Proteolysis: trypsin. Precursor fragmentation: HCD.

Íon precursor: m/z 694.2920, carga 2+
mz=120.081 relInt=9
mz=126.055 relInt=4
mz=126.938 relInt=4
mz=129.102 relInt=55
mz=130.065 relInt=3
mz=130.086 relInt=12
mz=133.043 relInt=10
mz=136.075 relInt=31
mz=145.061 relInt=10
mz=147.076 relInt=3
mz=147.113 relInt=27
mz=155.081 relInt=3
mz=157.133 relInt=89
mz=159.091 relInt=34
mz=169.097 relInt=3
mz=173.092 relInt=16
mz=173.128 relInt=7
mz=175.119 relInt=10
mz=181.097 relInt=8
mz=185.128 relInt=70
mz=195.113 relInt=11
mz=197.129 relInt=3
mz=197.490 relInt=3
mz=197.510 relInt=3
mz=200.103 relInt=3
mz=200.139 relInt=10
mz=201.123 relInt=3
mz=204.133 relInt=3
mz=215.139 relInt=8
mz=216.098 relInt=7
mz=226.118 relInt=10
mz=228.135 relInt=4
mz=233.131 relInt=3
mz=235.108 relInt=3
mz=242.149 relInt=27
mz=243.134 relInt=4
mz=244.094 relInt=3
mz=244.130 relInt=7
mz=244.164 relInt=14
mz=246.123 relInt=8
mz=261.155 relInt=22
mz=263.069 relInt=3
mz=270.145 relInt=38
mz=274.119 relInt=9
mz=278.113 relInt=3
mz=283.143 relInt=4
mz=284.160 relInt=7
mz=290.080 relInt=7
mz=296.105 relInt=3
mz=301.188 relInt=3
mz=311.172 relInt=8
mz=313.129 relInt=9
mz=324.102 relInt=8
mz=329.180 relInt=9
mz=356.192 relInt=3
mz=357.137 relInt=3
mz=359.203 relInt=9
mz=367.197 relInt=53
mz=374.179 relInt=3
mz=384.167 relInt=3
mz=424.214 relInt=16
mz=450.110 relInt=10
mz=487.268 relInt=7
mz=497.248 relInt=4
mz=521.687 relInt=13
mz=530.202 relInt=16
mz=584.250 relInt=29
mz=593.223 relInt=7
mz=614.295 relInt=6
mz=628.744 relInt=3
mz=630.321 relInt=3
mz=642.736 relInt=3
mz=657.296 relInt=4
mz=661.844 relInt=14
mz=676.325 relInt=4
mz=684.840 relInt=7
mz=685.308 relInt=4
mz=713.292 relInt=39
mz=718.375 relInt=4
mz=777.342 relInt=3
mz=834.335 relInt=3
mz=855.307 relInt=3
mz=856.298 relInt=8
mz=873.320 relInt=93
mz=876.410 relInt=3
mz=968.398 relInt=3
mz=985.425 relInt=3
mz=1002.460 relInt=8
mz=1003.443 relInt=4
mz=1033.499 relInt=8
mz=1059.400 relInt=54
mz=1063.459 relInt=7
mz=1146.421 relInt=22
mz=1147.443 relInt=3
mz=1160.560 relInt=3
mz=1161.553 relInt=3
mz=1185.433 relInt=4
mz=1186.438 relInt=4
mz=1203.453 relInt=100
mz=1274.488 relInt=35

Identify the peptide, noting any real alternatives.
LAGSWC(cam)EC(cam)YNK
ID confidence: 99%
Also possible: none

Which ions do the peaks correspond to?
y1 +K: 147.113
y2 +N: 261.155
y3 +Y: 424.214
y4 +C(cam): 584.250
y5 +E: 713.292
y6 +C(cam): 873.320
y7 +W: 1059.400
y7++: 530.202
y8 +S: 1146.421
y9 +G: 1203.453
y10 +A: 1274.488
b2 +LA: 185.128
b3 +G: 242.149
b4 +S: 329.180
y1-H2O: 129.102
y1-NH3: 130.086
y2-NH3: 244.130
y6-H2O: 855.307
y6-NH3: 856.298
y7-NH3++: 521.687
y9-H2O: 1185.433
y9-NH3: 1186.438
y9-H2O++: 593.223
y10-H2O++: 628.744
b4-H2O: 311.172
b5-H2O: 497.248
a2: 157.133
a4: 301.188
internal GS: 145.061
internal AGS: 216.098
internal SW-CO: 246.123
internal SW: 274.119
internal YN: 278.113
internal C(cam)E: 290.080
internal C(cam)Y-CO: 296.105
internal C(cam)Y: 324.102
internal C(cam)EC(cam): 450.110
imm C(cam): 133.043
imm Y: 136.075
imm W: 159.091

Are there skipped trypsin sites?
Missed cleavages: none.

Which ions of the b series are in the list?
b2, b3 and b4.

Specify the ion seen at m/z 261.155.
m/z 261.155 is assigned as y2, that is, the last 2 residues (NK), charge 1+.

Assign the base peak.
m/z 1203.453: y9, the last 9 residues (GSWCECYNK), charge 1+.